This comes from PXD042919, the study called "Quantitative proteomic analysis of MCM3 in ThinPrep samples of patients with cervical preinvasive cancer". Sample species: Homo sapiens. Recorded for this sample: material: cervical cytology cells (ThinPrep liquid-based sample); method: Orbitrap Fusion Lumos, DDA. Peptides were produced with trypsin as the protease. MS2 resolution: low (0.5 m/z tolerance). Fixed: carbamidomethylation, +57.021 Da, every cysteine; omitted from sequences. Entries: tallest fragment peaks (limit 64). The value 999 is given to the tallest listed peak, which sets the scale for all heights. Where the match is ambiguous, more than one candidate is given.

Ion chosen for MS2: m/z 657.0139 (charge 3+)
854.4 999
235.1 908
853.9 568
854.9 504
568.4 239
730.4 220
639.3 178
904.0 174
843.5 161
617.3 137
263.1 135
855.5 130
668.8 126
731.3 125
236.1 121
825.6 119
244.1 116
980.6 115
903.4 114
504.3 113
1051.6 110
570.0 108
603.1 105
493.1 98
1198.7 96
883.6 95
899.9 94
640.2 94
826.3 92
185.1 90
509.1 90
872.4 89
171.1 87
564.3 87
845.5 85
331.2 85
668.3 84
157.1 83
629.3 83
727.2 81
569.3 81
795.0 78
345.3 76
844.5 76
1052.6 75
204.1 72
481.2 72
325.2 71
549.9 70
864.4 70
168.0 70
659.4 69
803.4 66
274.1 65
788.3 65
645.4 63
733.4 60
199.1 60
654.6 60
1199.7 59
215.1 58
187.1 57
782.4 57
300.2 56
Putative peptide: YVGGQEHFAHLLILRDT
Chance of being right: 99%
Modifications: none | Chemical formula: C90H137N25O25 | Protein: Alpha-1-acid glycoprotein 1 (ORM1, P02763) | Protein positions: 109-125 | Organism: Homo sapiens | Observed mass: 1968.020 Da | Residues whose order the peaks leave open: G4-H7, L14-R15, D16-T17
Annotated peaks: {"235.1": "y2", "263.1": "b2", "504.3": "y4", "570.0": "y15^3", "617.3": "y5", "659.4": "y11-H2O^2", "668.8": "y11^2 or b12-NH3^2", "730.4": "y6", "731.3": "y6 iso1", "825.6": "y14^2", "843.5": "y7", "844.5": "y7 iso1", "854.4": "y15^2", "903.4": "y16^2", "980.6": "y8", "1051.6": "y9", "1052.6": "y9 iso1", "1198.7": "y10", "1199.7": "y10 iso1"}